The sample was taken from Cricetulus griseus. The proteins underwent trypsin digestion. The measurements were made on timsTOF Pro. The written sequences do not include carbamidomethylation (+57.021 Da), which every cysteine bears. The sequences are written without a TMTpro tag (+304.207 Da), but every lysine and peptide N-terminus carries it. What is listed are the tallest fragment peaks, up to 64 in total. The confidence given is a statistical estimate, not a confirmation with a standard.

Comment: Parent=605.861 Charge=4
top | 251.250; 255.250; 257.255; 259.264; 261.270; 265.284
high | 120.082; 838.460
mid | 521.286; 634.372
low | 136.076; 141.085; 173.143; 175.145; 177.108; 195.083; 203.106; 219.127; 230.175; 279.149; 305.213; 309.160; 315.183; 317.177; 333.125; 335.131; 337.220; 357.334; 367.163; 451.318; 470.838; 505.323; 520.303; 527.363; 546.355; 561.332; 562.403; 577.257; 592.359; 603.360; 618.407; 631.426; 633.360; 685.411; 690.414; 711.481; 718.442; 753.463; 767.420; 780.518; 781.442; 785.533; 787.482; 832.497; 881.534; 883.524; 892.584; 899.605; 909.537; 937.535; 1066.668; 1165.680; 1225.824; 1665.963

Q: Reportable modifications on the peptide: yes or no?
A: No modification to report.

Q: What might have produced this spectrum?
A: TDIFGVEETAIGKK
Confidence in the match: 0.99
Close rivals: none in contention

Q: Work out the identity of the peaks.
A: 120.082 imm. F, 305.213 whole tag, 451.318 y1, 521.286 b2, 527.363 y4^2+, 634.372 b3, 781.442 b4, 838.460 b5, 909.537 a6, 937.535 b6, 1225.824 y6